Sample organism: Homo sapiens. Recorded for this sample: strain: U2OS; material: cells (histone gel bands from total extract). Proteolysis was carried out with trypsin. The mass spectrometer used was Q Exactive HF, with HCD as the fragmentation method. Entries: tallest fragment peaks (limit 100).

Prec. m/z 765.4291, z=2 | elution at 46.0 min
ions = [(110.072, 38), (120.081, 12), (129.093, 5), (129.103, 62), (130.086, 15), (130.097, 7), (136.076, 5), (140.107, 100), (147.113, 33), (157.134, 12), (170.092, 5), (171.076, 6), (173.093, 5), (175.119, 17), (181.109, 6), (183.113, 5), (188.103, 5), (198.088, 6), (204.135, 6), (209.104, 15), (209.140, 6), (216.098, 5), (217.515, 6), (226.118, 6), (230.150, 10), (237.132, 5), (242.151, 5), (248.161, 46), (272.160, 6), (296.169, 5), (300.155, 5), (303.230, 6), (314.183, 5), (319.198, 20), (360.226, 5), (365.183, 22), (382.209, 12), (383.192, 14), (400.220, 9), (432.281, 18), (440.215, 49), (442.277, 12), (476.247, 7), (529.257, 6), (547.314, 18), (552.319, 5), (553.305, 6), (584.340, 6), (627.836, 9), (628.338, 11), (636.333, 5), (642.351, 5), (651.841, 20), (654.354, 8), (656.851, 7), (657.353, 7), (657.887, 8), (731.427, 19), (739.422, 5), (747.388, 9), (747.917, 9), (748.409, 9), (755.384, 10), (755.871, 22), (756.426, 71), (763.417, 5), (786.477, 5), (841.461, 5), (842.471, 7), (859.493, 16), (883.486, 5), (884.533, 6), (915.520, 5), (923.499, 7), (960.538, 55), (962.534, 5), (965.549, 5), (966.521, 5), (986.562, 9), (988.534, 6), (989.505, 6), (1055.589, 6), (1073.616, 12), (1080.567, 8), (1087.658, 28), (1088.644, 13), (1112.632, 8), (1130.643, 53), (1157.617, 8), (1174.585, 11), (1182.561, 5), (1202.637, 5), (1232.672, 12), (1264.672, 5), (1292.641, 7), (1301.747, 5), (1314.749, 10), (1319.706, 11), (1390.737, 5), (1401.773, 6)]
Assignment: QSK(prop)GLTQK(prop)DLATK
Chance of being right: 0.90
Chemical formula: C66H116N18O23
Intensity explained: 50%
Cleavages seen: 12 of 12
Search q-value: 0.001
Protein's organism: Homo sapiens
Neutral mass: 1528.844 Da
Order not shown by the fragments: none
Annotated peaks: y1+ 147.113 | y2+ 248.161 | y3+ 319.198 | y4+ 432.281 | y5+ 547.314 | y6+ 731.427 | y7+ 859.493 | y8+ 960.538 | y9+ 1073.616 | y10+ 1130.643 | y11+ 1314.749 | y11++ 657.887 | y12+ 1401.773 | b2+ 216.098 | b3+ 400.220 | y1-H2O+ 129.103 | y1-NH3+ 130.086 | y2-H2O+ 230.150 | y7-NH3+ 842.471 | y10-H2O+ 1112.632 | b2-H2O+ 198.088 | b3-H2O+ 382.209 | b3-NH3+ 383.192 | b4-NH3+ 440.215 | b5-H2O+ 552.319 | b5-NH3+ 553.305 | b6-NH3+ 654.354 | b8-H2O+ 965.549 | b8-NH3+ 966.521 | b9-H2O+ 1080.567 | b11-H2O+ 1264.672 | a2+ 188.103 | precursor-H2O++ 756.426 | internal AT 173.093 | internal K(prop)G 242.151 | internal SK(prop) 272.160 | internal K(prop)D 300.155